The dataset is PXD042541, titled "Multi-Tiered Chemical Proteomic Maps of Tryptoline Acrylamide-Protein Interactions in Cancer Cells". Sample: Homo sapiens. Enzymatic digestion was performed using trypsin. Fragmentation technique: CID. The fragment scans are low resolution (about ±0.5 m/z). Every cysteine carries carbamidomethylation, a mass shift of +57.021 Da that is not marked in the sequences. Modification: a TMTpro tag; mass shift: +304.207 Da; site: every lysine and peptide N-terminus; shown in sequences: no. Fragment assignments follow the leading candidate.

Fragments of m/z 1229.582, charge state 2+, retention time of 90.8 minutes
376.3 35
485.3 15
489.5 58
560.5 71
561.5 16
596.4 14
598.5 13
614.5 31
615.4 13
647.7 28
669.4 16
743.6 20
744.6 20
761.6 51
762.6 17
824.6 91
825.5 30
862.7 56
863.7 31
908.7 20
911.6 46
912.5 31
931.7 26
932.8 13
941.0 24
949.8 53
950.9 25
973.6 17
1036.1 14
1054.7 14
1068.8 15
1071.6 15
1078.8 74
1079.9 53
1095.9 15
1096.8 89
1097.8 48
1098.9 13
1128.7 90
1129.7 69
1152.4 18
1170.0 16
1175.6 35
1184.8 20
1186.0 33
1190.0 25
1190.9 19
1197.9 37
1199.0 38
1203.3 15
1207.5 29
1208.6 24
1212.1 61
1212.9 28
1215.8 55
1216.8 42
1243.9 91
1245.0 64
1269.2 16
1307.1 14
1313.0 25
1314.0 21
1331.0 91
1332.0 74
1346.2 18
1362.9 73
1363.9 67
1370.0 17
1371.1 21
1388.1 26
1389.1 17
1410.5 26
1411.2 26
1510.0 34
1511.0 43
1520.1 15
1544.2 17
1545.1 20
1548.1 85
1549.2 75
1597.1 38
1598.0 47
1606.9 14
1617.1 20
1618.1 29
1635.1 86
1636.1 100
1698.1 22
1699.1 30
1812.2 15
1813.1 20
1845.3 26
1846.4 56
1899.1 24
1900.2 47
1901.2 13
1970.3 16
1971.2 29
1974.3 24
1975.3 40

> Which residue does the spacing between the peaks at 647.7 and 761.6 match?
The spacing of 113.9 matches asparagine (N), whose residue mass is 114.0.

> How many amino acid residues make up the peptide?
Peptide length = 20 residues.

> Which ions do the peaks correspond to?
485.3 -> y4 | 614.5 -> y5 | 824.6 -> y7 | 911.6 -> y8 | 1071.6 -> y9 | 1128.7 -> y10 | 1215.8 -> y11 | 1362.9 -> y12 | 1510.0 -> y13 | 1597.1 -> y14 | 1698.1 -> y15 | 1812.2 -> y16 | 1899.1 -> y17 | 1970.3 -> y18 | 376.3 -> b1 | 489.5 -> b2 | 560.5 -> b3 | 647.7 -> b4 | 761.6 -> b5 | 862.7 -> b6 | 949.8 -> b7 | 1096.8 -> b8 | 1243.9 -> b9 | 1331.0 -> b10 | 1388.1 -> b11 | 1548.1 -> b12 | 1635.1 -> b13 | 1845.3 -> b15 | 1974.3 -> b16 | 743.6 -> b5-H2O | 744.6 -> b5-NH3 | 931.7 -> b7-H2O | 1078.8 -> b8-H2O | 1313.0 -> b10-H2O | 1370.0 -> b11-H2O | 1617.1 -> b13-H2O | 1618.1 -> b13-NH3 | 1068.8 -> a8 | 561.5 -> b3 iso1 | 615.4 -> y5 iso1 | 762.6 -> b5 iso1 | 825.5 -> y7 iso1 | 863.7 -> b6 iso1 | 912.5 -> y8 iso1 | 950.9 -> b7 iso1 | 1079.9 -> b8-H2O iso1 | 1097.8 -> b8 iso1 | 1129.7 -> y10 iso1 | 1216.8 -> y11 iso1 | 1245.0 -> b9 iso1 | 1314.0 -> b10-H2O iso1 | 1332.0 -> b10 iso1 | 1363.9 -> y12 iso1 | 1389.1 -> b11 iso1 | 1549.2 -> b12 iso1 | 1636.1 -> b13 iso1 | 1813.1 -> y16 iso1

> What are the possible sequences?
1. ALASNTSFFSGCSPIEEEAH	high

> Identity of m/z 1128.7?
That peak, m/z 1128.7, is y10: the last 10 residues (GCSPIEEEAH), charge 1+.

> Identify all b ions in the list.
b1, b2, b3, b4, b5, b6, b7, b8, b9, b10, b11, b12, b13, b15 and b16.